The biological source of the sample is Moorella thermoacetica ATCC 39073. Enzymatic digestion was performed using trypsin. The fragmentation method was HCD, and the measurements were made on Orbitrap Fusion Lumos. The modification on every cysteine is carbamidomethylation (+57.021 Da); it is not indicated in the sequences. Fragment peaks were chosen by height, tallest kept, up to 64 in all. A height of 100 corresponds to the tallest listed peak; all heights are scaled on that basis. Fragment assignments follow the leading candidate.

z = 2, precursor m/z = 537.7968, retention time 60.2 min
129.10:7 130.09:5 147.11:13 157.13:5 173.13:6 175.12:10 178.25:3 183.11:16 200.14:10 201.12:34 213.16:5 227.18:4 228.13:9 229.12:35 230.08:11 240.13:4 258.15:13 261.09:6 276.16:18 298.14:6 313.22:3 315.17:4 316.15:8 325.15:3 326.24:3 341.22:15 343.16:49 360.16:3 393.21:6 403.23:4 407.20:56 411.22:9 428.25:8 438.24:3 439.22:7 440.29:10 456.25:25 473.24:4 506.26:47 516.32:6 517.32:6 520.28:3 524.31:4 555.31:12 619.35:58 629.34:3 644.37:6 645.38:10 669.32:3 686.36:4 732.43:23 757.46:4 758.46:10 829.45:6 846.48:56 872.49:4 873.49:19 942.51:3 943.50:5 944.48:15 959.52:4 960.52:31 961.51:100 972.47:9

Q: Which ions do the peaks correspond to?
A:
147.11: y1
276.16: y2
407.20: y3
506.26: y4
619.35: y5
732.43: y6
846.48: y7
961.51: y8
229.12: b2
343.16: b3
456.25: b4
129.10: y1-18
130.09: y1-17
258.15: y2-18
829.45: y7-17
943.50: y8-18
944.48: y8-17
325.15: b3-18
438.24: b4-18
439.22: b4-17
201.12: a2
315.17: a3
428.25: a4
200.14: internal-NL-28
213.16: internal-LV
227.18: internal-LL
228.13: internal-NL
230.08: internal-DN
261.09: internal-ME
326.24: internal-LLV
341.22: internal-NLL
360.16: internal-VME
440.29: internal-NLLV
473.24: internal-LVME

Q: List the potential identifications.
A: IDNLLVMEK
ID confidence: 99%
Likely co-fragmented peptide: ISDLQILDR, charge 2, m/z 536.80; its peaks: y1 175.12, b3 316.15, y3 403.23, y4 516.32, y5 644.37, y6 757.46, y7 872.49, y8 959.52